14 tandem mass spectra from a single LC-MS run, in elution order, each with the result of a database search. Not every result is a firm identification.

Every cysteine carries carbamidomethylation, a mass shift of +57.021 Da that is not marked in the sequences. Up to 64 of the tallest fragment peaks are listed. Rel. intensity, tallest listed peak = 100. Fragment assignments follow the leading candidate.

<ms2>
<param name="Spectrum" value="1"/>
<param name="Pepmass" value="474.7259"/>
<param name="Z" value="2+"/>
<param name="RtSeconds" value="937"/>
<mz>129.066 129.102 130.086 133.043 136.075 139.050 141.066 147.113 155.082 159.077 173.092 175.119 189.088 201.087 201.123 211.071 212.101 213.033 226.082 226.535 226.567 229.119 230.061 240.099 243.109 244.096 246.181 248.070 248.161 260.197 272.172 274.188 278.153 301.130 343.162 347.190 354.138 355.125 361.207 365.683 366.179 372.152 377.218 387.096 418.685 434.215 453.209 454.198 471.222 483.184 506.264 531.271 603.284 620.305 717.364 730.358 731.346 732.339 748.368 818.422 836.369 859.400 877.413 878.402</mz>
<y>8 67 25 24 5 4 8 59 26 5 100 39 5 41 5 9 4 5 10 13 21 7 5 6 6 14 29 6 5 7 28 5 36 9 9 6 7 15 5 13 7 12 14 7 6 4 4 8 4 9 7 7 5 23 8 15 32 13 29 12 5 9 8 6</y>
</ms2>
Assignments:
- 147.113: y1+ +K
- 278.153: y2+ +M
- 377.218: y3+ +V
- 506.264: y4+ +E
- 620.305: y5+ +N
- 748.368: y6+ +Q
- 877.413: y7+ +E
- 201.087: b2+ +AE
- 129.102: y1-H2O+
- 130.086: y1-NH3+
- 603.284: y5-NH3+
- 730.358: y6-H2O+
- 731.346: y6-NH3+
- 365.683: y6-H2O++
- 366.179: y6-NH3++
- 859.400: y7-H2O+
- 173.092: a2+
- 201.123: internal-EV-CO
- 229.119: internal-EV
- 243.109: internal-QN
- 343.162: internal-NEV
- 354.138: internal-EQN-H2O
- 372.152: internal-EQN
- 471.222: internal-QNEV
Peptide matches:
1. AEQNEVMK, confident, 99%

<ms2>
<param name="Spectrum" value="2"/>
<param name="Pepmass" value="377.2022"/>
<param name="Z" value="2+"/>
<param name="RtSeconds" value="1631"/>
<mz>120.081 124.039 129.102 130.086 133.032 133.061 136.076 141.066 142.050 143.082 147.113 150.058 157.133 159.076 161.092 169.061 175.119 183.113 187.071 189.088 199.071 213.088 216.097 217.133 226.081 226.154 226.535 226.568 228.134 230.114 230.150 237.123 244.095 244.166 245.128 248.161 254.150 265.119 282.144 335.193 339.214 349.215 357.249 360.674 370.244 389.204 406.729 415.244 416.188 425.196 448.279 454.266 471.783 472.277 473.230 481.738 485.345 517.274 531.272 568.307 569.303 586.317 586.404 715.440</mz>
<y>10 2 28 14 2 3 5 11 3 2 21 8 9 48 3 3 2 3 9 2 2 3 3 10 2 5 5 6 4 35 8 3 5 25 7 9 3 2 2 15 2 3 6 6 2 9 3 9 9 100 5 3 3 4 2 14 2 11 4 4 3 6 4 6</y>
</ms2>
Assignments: none made
Peptide matches: not identified

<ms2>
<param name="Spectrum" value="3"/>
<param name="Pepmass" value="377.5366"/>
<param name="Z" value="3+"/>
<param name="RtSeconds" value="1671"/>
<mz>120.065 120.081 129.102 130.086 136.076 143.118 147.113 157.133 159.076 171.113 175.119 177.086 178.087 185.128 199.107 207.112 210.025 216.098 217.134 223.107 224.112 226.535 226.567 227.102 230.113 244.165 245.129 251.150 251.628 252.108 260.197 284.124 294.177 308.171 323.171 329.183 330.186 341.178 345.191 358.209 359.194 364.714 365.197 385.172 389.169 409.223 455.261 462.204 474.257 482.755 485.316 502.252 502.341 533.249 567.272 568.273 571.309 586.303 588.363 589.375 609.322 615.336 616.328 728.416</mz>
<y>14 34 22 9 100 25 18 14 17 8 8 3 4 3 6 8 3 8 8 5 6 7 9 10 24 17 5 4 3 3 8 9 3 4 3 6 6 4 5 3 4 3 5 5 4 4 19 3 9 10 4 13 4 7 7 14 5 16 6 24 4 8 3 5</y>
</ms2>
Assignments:
- 120.065: y1+ +T
- 177.086: y2+ +G
- 251.150: b2+ +IH
- 365.197: b3+ +N
- 502.252: b4+ +H
- 251.628: b4++
- 615.336: b5+ +I
- 308.171: b5++
- 728.416: b6+ +L
- 364.714: b6++
- 159.076: y2-H2O+
- 385.172: y4-H2O+
- 474.257: a4+
Peptide matches:
1. IHNHILPEGT, fairly confident, 90%

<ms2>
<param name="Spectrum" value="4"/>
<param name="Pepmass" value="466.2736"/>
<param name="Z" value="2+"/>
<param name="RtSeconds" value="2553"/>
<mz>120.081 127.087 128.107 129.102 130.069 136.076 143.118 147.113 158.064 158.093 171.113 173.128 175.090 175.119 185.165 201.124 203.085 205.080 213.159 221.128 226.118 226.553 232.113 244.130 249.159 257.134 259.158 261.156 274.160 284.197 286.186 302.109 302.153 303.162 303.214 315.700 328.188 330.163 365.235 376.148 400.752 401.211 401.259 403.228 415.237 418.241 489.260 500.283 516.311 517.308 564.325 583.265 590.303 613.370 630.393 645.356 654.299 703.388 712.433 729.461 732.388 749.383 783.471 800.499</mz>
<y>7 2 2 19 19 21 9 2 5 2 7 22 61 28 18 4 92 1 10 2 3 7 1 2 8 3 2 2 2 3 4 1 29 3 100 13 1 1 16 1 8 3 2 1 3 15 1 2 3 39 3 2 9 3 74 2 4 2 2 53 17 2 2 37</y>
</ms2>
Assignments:
- 175.119: y1+ +R
- 303.214: y2+ +K
- 418.241: y3+ +D
- 517.308: y4+ +V
- 259.158: y4++
- 630.393: y5+ +L
- 315.700: y5++
- 729.461: y6+ +V
- 365.235: y6++
- 800.499: y7+ +A
- 400.752: y7++
- 203.085: b2+ +MA
- 302.153: b3+ +V
- 415.237: b4+ +L
- 158.093: y1-NH3+
- 286.186: y2-NH3+
- 401.211: y3-NH3+
- 500.283: y4-NH3+
- 613.370: y5-NH3+
- 712.433: y6-NH3+
- 783.471: y7-NH3+
- 175.090: a2+
- 274.160: a3+
- 143.118: internal-AV-CO
- 171.113: internal-AV
- 185.165: internal-VL-CO
- 213.159: internal-VL
- 244.130: internal-DK
- 284.197: internal-AVL
- 328.188: internal-LVD
Peptide matches:
1. MAVLVDKR, confident, 99%

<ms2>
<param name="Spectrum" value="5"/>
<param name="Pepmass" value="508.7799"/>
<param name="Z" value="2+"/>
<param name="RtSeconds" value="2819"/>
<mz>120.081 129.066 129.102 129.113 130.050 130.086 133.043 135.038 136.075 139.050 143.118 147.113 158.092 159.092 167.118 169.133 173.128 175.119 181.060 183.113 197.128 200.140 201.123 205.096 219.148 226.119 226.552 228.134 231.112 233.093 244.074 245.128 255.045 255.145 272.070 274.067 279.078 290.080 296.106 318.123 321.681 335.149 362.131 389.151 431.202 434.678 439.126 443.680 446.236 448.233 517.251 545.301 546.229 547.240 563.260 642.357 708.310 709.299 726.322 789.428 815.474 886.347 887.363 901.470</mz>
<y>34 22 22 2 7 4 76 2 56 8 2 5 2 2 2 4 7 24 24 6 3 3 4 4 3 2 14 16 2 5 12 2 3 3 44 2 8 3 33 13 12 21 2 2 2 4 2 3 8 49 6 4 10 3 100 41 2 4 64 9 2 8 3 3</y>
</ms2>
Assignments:
- 175.119: y1+ +R
- 446.236: y4+ +SSP
- 545.301: y5+ +V
- 642.357: y6+ +P
- 321.681: y6++
- 789.428: y7+ +F
- 129.066: b2+ +AG
- 228.134: b3+ +V
- 158.092: y1-NH3+
- 255.145: y2-NH3+
- 200.140: a3+
- 120.081: Imm-F
- 129.113: Imm-R
Peptide matches:
1. AGVFPVSSPR, confident, 99%

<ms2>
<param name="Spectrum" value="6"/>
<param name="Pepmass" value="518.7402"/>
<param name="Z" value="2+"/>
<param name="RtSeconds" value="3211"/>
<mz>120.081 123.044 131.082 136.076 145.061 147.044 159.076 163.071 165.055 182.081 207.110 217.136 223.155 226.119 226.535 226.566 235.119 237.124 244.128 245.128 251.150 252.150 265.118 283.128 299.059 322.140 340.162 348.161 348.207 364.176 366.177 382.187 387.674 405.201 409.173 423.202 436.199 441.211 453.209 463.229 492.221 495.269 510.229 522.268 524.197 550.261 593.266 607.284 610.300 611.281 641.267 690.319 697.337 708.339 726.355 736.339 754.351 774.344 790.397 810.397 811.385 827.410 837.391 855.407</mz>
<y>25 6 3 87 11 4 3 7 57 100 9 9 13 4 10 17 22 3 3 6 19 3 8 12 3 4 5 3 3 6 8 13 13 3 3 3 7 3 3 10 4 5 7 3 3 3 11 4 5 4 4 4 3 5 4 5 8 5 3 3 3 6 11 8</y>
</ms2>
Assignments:
- 182.081: y1+ +Y
- 283.128: y2+ +T
- 245.128: b2+ +FP
- 382.187: b3+ +H
- 495.269: b4+ +I
- 610.300: b5+ +D
- 697.337: b6+ +S
- 754.351: b7+ +G
- 855.407: b8+ +T
- 265.118: y2-H2O+
- 322.140: y3-H2O+
- 409.173: y4-H2O+
- 524.197: y5-H2O+
- 774.344: y7-H2O+
- 387.674: y7-H2O++
- 436.199: y8-H2O++
- 364.176: b3-H2O+
- 340.162: b6-H2O++
- 736.339: b7-H2O+
- 837.391: b8-H2O+
- 217.136: a2+
- 726.355: a7+
- 827.410: a8+
- 510.229: prec-NH3++
- 131.082: internal-GT-CO
- 145.061: internal-SG
- 159.076: internal-GT
- 223.155: internal-HI-CO
- 235.119: internal-PH
- 251.150: internal-HI
- 366.177: internal-HID
- 453.209: internal-HIDS
- 463.229: internal-PHID
- 550.261: internal-PHIDS
- 607.284: internal-PHIDSG
- 120.081: Imm-F
- 136.076: Imm-Y
Peptide matches:
1. FPHIDSGTY, confident, 99%

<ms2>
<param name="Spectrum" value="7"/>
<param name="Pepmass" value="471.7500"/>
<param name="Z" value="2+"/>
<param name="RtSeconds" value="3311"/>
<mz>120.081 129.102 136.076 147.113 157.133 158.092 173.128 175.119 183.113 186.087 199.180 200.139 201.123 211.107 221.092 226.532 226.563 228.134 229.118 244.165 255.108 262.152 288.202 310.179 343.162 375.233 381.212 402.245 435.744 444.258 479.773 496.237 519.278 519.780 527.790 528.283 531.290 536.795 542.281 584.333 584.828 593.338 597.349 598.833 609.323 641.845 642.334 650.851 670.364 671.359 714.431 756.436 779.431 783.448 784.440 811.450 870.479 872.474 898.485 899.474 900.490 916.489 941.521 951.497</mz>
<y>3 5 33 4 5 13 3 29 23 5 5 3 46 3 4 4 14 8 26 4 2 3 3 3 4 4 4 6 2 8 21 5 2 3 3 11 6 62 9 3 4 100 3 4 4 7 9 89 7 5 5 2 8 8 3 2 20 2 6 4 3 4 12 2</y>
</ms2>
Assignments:
- 147.113: y1+ +K
- 310.179: y2+ +Y
- 381.212: y3+ +A
- 496.237: y4+ +D
- 609.323: y5+ +I
- 779.431: y7+ +GL
- 221.092: b2+ +YG
- 129.102: y1-H2O+
- 136.076: Imm-Y
Peptide matches:
1. YGLIDAYK, fairly confident, 90%

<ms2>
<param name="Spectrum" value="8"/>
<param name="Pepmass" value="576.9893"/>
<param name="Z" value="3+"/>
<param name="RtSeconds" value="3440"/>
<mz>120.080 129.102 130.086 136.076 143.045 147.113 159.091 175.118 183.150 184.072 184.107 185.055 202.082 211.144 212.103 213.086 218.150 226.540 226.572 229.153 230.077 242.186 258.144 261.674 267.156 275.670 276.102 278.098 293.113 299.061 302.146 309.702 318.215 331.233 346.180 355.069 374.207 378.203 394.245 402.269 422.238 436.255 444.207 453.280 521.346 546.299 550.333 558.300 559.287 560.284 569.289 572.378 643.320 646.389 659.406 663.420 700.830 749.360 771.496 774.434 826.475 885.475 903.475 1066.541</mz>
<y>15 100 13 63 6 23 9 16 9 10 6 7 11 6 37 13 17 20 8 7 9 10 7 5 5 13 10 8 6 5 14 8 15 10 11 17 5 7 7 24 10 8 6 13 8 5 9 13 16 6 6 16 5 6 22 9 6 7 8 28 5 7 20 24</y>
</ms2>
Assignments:
- 147.113: y1+ +K
- 218.150: y2+ +A
- 331.233: y3+ +L
- 402.269: y4+ +A
- 572.378: y6+ +GI
- 659.406: y7+ +S
- 774.434: y8+ +D
- 903.475: y9+ +E
- 1066.541: y10+ +Y
- 242.186: b2+ +LK
- 453.280: b4+ +PN
- 550.333: b5+ +P
- 275.670: b5++
- 663.420: b6+ +L
- 826.475: b7+ +Y
- 129.102: y1-H2O+
- 130.086: y1-NH3+
- 885.475: y9-H2O+
- 436.255: b4-NH3+
- 267.156: b5-NH3++
- 646.389: b6-NH3+
- 183.150: internal-PL-CO
- 184.107: internal-PN-CO
- 211.144: internal-PL
- 212.103: internal-PN
- 258.144: internal-SGI
- 293.113: internal-YE
- 374.207: internal-PLY
- 422.238: internal-PNPL
- 136.076: Imm-Y
Peptide matches:
1. LKPNPLYEDSGIALAK, confident, 99%

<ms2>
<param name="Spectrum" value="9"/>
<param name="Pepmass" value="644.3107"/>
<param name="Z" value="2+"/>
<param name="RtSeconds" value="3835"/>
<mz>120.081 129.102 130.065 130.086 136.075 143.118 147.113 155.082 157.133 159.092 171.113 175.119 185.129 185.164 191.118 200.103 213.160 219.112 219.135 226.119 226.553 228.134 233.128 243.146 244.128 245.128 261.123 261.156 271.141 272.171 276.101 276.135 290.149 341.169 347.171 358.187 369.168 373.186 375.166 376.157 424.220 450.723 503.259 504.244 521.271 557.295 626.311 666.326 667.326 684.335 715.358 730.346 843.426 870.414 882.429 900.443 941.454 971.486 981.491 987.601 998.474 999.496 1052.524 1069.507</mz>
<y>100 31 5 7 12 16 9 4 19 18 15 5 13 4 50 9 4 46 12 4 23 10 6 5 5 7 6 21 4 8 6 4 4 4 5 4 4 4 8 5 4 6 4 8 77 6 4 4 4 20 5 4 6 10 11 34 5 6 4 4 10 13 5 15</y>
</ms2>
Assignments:
- 147.113: y1+ +K
- 261.156: y2+ +N
- 424.220: y3+ +Y
- 521.271: y4+ +P
- 684.335: y5+ +Y
- 870.414: y6+ +W
- 941.454: y7+ +A
- 998.474: y8+ +G
- 1069.507: y9+ +A
- 219.112: b2+ +FA
- 290.149: b3+ +A
- 347.171: b4+ +G
- 129.102: y1-H2O+
- 130.086: y1-NH3+
- 243.146: y2-H2O+
- 244.128: y2-NH3+
- 503.259: y4-H2O+
- 504.244: y4-NH3+
- 191.118: a2+
- 200.103: internal-AAG
- 233.128: internal-YP-CO
- 261.123: internal-YP
- 271.141: internal-AAGA
- 375.166: internal-PYN
- 120.081: Imm-F
- 136.075: Imm-Y
- 159.092: Imm-W
Peptide matches:
1. FAAGAWYPYNK, confident, 99%

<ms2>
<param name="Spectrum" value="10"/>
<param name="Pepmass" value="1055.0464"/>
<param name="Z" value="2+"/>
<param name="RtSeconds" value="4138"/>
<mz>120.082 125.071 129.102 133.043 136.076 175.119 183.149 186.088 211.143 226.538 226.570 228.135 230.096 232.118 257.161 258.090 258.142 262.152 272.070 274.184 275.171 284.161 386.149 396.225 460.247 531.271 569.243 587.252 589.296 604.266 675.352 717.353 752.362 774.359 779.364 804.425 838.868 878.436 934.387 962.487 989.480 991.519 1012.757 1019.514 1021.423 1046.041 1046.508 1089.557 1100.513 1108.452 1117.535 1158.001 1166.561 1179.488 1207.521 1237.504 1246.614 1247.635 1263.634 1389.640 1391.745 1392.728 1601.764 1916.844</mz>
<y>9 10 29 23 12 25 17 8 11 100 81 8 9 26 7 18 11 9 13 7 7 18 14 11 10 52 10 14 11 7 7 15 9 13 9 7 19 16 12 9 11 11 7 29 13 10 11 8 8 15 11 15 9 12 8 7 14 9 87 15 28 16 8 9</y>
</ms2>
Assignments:
- 275.171: y2+ +QK
- 460.247: y4+ +NA
- 589.296: y5+ +E
- 752.362: y6+ +Y
- 962.487: y8+ +PL
- 1019.514: y9+ +G
- 1166.561: y10+ +F
- 1263.634: y11+ +P
- 1391.745: y12+ +K
- 604.266: b6+
- 717.353: b7+ +L
- 1089.557: b10+ +KPF
- 129.102: y1-H2O+
- 257.161: y2-H2O+
- 258.142: y2-NH3+
- 1246.614: y11-NH3+
- 989.480: y18-NH3++
- 284.161: b3-H2O+
- 587.252: b6-NH3+
- 1046.041: prec-NH3++
- 120.082: Imm-F
- 136.076: Imm-Y
Peptide matches:
1. LSTMGNLKPFGPLYENAQK picked at isotope +1, confident, 99%

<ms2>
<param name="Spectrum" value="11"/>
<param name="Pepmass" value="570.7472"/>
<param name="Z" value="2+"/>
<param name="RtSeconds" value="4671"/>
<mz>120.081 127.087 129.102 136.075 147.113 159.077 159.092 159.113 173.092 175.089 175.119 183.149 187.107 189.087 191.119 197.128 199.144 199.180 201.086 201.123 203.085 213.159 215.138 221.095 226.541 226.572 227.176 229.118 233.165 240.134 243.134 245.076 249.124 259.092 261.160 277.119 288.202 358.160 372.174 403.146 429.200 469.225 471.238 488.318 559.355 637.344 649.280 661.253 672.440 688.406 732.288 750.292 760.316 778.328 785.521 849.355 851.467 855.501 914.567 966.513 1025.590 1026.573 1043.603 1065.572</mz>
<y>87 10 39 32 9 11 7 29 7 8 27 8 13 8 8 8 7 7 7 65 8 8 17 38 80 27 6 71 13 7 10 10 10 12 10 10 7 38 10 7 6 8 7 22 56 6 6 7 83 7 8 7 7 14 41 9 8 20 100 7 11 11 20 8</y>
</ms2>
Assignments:
- 221.095: y2+ +MA
- 187.107: b2+ +VS
- 649.280: b6+
- 778.328: b7+ +E
- 849.355: b8+ +A
- 203.085: y2-H2O+
- 240.134: b3-H2O+
- 760.316: b7-H2O+
- 159.113: a2+
- 120.081: Imm-F
Peptide matches:
1. VSAEDFEAAMA, fairly confident, 85%

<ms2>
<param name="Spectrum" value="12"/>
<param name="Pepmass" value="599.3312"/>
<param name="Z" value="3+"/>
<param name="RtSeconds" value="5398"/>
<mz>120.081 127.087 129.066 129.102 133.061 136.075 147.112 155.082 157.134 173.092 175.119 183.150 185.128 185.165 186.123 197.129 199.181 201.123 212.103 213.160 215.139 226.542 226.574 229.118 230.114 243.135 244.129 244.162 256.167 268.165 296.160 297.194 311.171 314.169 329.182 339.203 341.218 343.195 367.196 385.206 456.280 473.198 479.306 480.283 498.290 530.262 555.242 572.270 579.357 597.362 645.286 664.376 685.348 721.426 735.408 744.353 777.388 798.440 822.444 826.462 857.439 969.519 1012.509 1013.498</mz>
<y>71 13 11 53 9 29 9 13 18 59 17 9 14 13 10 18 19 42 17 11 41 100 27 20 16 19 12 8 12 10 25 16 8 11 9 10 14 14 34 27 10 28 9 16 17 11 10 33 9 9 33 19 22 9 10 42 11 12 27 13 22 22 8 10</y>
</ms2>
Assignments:
- 173.092: y2+ +PG
- 530.262: y5+ +KND
- 645.286: y6+ +D
- 744.353: y7+ +V
- 857.439: y8+ +I
- 243.135: b2+ +EI
- 314.169: b3+ +A
- 385.206: b4+ +A
- 498.290: b5+ +I
- 597.362: b6+ +V
- 826.462: b8+ +TQ
- 155.082: y2-H2O+
- 296.160: b3-H2O+
- 367.196: b4-H2O+
- 480.283: b5-H2O+
- 579.357: b6-H2O+
- 215.139: a2+
- 256.167: internal-IAA
- 311.171: internal-VTQ-H2O
- 329.182: internal-VTQ
- 343.195: internal-TQI
- 456.280: internal-TQII
- 473.198: internal-DKND
Peptide matches:
1. EIAAIVTQIIVDKNDPG, confident, 99%

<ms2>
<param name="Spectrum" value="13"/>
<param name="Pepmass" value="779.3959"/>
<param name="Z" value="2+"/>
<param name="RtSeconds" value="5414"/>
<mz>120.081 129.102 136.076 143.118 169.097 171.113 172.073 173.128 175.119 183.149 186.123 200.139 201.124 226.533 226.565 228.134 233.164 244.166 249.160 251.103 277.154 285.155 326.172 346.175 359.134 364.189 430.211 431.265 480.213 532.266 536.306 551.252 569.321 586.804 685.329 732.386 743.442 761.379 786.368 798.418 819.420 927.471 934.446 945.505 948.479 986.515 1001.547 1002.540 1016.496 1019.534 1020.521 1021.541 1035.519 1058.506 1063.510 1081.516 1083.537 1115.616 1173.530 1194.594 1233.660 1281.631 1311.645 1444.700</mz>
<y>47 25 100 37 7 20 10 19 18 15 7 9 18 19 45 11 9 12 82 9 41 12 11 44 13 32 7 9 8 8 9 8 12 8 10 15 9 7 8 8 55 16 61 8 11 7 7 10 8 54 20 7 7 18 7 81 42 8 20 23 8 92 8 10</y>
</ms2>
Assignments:
- 532.266: y4+
- 732.386: y6+ +SL
- 819.420: y7+ +S
- 934.446: y8+ +D
- 1081.516: y9+ +F
- 1194.594: y10+ +L
- 1281.631: y11+ +S
- 1444.700: y12+ +Y
- 277.154: b2+ +LY
- 364.189: b3+ +S
- 1311.645: b11+
- 1063.510: y9-H2O+
- 346.175: b3-H2O+
- 249.160: a2+
- 173.128: internal-SL-CO
- 201.124: internal-SL
- 251.103: internal-YS
- 120.081: Imm-F
- 136.076: Imm-Y
Peptide matches:
1. LYSLFDSSLREID, confident, 99%

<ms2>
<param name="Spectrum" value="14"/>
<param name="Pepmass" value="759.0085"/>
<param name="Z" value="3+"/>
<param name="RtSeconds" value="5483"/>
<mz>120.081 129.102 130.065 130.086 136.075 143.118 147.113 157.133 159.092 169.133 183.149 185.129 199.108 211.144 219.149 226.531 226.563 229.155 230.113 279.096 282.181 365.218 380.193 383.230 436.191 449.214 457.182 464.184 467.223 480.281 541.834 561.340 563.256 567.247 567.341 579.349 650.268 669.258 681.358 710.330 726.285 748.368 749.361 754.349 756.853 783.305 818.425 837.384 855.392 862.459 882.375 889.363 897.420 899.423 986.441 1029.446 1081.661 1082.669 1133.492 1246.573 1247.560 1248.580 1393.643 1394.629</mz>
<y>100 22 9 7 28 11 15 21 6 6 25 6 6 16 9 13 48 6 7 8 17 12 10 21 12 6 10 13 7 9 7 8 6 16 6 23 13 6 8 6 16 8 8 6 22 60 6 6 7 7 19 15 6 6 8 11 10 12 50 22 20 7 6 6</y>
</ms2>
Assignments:
- 457.182: y3+ +HWD
- 669.258: y5+ +PD
- 726.285: y6+ +G
- 783.305: y7+ +G
- 882.375: y8+ +V
- 1029.446: y9+ +F
- 754.349: b7+
- 855.392: b8+ +T
- 1133.492: b10+ +YD
- 567.247: b10++
- 1246.573: b11+ +I
- 1393.643: b12+ +F
- 837.384: b8-H2O+
- 120.081: Imm-F
- 136.075: Imm-Y
- 159.092: Imm-W
Peptide matches:
1. FPHIDSGTYDIFVGGPDHWD, fairly confident, 90%

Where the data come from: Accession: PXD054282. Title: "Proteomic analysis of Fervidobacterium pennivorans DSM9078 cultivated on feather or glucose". Organism(s): Fervidobacterium pennivorans DSM 9078. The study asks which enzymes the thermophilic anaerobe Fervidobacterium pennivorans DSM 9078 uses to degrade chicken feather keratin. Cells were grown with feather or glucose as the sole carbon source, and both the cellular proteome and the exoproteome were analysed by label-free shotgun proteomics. Conditions of this sample: strain: DSM 9078; genome: CP003260. The proteins had been digested by trypsin. Acquisition instrument: Orbitrap Exploris 480.